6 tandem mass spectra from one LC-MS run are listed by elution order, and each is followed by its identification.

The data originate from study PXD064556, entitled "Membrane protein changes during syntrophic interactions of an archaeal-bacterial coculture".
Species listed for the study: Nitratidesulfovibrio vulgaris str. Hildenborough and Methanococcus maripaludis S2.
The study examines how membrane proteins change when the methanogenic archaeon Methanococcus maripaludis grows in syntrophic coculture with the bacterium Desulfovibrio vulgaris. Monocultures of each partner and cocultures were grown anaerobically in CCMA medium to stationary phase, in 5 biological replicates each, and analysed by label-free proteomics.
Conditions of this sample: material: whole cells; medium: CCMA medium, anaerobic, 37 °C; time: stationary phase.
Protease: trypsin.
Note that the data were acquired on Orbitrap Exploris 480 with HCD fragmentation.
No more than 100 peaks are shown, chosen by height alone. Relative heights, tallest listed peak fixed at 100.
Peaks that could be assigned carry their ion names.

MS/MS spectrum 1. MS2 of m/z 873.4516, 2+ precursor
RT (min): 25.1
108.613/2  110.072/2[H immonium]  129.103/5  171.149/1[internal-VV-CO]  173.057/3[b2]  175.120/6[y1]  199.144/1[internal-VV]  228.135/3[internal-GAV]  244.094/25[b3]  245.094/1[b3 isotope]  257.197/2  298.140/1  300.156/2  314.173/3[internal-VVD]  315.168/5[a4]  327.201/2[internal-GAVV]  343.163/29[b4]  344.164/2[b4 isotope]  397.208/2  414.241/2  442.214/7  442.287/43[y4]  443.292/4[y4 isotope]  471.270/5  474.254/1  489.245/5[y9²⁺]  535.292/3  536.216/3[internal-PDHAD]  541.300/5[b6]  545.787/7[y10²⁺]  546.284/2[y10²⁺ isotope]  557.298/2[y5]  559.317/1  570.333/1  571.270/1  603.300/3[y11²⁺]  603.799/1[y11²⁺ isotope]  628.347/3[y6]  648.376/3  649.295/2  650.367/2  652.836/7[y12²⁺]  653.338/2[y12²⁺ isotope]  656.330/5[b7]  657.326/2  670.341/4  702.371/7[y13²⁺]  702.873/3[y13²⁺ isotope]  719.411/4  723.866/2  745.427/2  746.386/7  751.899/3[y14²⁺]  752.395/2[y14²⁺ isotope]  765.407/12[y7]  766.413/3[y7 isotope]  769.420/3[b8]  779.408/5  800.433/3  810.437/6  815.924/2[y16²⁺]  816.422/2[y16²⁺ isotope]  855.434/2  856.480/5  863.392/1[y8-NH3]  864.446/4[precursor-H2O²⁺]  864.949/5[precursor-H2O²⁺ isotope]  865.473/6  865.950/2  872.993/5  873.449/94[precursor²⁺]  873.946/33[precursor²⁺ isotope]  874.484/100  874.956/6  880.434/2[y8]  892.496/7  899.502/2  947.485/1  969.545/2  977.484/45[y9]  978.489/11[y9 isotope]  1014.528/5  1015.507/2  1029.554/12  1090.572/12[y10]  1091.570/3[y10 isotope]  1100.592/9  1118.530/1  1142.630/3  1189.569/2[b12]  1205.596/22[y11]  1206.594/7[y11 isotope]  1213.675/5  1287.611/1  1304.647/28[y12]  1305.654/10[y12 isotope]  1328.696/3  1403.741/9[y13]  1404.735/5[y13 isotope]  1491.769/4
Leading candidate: DGAVVVDLPDHADPAVR
Probability: 0.99
Could also be: none found
Modified residues: none
Monoisotopic mass: 1744.8744 Da
Protein's organism: Nitratidesulfovibrio vulgaris
Neutral mass: 1744.889 Da

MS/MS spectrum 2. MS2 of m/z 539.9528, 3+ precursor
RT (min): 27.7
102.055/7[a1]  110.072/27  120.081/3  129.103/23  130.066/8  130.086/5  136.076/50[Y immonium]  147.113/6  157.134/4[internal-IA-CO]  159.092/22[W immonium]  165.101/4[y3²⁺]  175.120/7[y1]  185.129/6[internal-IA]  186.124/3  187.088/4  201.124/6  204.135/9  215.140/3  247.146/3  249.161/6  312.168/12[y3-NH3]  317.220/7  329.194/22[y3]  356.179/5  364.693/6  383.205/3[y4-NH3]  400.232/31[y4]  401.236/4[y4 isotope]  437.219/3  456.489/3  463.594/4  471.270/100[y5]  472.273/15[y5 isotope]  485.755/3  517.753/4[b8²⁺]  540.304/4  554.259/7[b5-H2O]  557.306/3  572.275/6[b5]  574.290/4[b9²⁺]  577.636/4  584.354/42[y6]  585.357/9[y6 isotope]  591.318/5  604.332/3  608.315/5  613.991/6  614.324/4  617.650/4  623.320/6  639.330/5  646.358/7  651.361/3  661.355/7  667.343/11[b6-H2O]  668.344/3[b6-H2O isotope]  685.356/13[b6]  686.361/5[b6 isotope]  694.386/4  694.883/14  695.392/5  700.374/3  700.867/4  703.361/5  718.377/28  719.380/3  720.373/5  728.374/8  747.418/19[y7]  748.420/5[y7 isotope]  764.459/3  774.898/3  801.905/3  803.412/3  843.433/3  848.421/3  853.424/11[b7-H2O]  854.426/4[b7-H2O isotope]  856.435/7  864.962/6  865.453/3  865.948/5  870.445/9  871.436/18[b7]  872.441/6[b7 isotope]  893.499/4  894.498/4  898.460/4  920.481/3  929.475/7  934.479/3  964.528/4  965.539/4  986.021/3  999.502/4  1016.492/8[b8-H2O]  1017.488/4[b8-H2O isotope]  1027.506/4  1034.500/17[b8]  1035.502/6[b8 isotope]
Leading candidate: EGQKEIWYIAAPGR
Probability: 0.99
Could also be: none found
Modified residues: none
Monoisotopic mass: 1616.8311 Da
Protein's organism: Nitratidesulfovibrio vulgaris
Neutral mass: 1616.837 Da
Probably mixed in: KYDLAHIESGAIFREHIGGGTELGK (5+), giving y1 147.113, y2 204.135, y3 317.220, b5 591.318, y6 604.332, y7 661.355, y8 718.377, b6 728.374

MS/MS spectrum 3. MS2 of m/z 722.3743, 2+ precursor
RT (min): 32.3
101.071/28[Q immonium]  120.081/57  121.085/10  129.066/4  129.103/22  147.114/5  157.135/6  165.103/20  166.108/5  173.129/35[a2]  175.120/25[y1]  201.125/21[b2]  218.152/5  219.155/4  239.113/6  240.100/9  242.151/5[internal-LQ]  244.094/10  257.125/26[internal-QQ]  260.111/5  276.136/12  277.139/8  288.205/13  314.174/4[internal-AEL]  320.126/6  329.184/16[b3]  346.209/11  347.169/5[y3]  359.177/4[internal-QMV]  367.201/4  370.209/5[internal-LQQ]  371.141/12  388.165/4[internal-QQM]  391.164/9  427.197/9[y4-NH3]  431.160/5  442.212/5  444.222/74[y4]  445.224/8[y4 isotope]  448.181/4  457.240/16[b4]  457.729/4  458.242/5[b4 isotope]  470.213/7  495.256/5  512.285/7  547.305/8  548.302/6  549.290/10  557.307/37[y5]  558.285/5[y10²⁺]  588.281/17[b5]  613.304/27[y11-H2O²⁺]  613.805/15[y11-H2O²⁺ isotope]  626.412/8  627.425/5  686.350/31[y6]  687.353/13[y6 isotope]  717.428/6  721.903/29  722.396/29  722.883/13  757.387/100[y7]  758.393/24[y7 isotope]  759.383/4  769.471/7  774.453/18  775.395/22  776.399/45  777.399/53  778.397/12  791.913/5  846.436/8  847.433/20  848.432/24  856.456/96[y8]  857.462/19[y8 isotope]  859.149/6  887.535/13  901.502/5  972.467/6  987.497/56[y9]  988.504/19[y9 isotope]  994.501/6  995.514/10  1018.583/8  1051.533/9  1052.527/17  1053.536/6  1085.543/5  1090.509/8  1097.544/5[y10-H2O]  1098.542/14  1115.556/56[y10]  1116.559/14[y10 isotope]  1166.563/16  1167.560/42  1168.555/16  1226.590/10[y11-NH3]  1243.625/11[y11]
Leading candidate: SLQQMVAELPGDR
Probability: 0.99
Could also be: none found
Modified residues: none
Monoisotopic mass: 1442.7188 Da
Protein's organism: Nitratidesulfovibrio vulgaris
Neutral mass: 1442.734 Da
Probably mixed in: FQDGFAPMPAGFR (2+), giving b2 276.136, b3 391.164, b4 448.181, y5 547.305, y7 775.395, y8 846.436

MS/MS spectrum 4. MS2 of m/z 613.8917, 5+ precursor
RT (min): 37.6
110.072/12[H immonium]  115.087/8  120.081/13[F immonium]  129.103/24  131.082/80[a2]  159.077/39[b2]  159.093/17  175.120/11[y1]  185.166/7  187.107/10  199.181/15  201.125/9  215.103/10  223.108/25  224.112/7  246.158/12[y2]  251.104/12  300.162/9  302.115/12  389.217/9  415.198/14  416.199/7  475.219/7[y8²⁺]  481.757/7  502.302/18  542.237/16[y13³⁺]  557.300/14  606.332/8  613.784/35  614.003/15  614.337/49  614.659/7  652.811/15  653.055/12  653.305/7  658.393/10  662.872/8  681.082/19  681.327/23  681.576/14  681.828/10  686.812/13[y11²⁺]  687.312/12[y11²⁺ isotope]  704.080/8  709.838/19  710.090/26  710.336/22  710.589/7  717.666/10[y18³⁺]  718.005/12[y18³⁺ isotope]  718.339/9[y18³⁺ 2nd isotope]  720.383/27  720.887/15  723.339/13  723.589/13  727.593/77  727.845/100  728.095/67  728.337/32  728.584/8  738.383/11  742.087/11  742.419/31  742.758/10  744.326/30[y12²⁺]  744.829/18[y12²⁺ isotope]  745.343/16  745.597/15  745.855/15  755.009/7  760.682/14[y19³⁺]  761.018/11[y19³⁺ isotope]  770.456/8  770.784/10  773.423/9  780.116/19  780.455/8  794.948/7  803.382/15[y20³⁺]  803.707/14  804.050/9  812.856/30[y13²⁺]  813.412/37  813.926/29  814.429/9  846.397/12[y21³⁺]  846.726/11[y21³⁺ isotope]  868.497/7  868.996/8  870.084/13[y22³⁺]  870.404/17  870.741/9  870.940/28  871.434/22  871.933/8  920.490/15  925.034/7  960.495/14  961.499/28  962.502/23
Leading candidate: SAADLAEKEGLENIHDFFEESSRDEAR
Probability: 0.99
Could also be: none found
Modified residues: none
Monoisotopic mass: 3064.4010 Da
Protein's organism: Methanococcus maripaludis
Neutral mass: 3064.422 Da

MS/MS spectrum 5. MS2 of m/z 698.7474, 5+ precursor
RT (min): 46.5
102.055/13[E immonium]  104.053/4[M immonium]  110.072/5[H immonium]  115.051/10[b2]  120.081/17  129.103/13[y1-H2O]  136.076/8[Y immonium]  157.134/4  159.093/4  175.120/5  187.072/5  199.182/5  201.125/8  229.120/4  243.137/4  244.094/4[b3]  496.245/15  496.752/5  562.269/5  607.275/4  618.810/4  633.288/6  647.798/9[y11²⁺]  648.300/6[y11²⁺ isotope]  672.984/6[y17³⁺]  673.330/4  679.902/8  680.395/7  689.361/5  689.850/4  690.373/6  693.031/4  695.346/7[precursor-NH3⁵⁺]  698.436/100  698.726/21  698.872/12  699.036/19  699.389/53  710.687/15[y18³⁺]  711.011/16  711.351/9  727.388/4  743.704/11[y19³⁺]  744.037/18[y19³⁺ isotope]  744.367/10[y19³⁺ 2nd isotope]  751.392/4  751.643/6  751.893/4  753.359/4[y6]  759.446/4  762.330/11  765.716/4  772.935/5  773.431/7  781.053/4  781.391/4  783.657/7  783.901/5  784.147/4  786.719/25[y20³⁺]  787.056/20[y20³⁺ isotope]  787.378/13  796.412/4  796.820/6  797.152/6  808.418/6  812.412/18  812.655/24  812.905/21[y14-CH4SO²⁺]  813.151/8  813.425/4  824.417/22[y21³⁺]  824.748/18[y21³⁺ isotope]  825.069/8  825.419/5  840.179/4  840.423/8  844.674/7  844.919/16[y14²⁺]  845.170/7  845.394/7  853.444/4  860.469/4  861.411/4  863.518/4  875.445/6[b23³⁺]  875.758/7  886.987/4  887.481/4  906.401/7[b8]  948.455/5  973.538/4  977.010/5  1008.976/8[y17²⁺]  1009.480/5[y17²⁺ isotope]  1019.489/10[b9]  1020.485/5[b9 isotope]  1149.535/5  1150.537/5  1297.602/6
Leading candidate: GGEDEVRYLLEVLDNVTRHPESDLSEDM[Oxidation]KK
Probability: 0.90
Could also be: none found
Modified residues: oxidation on M28
Monoisotopic mass: 3488.6729 Da
Protein's organism: Nitratidesulfovibrio vulgaris
Neutral mass: 3488.701 Da

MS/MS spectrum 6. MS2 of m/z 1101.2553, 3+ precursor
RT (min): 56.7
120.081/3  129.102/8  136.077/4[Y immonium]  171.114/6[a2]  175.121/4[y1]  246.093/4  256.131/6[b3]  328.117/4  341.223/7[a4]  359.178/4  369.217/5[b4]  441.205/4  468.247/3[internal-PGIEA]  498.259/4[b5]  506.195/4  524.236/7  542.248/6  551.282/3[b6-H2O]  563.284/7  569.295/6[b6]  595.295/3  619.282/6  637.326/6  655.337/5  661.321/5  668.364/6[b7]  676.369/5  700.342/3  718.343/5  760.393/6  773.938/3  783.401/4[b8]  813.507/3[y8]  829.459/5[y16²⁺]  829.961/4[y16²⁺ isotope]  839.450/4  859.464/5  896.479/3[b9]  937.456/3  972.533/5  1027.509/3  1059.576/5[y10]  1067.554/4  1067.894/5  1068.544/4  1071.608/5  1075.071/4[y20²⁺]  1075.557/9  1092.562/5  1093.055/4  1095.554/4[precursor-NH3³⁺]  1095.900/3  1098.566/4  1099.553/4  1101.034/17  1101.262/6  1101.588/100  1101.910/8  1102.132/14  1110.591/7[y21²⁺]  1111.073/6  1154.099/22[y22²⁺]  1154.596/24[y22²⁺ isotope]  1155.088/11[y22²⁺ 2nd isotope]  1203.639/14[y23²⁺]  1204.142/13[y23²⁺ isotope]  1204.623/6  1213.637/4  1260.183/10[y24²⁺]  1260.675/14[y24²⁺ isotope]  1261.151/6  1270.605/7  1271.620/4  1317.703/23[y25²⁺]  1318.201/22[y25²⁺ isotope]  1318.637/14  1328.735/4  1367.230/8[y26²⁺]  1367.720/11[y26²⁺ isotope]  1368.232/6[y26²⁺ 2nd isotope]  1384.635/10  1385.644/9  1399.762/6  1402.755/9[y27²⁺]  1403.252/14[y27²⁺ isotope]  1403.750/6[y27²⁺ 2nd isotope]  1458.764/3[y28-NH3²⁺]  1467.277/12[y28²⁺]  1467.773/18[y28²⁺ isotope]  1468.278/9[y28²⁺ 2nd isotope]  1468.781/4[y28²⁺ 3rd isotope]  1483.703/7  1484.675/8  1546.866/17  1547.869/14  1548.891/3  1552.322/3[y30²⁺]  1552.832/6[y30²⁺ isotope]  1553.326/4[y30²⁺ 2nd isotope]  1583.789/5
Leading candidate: TPGIEAVDLVSAYVNDLASVLDMDAIRGAGLR
Probability: 0.90
Could also be: none found
Modified residues: none
Monoisotopic mass: 3300.7024 Da
Protein's organism: Nitratidesulfovibrio vulgaris
Neutral mass: 3300.744 Da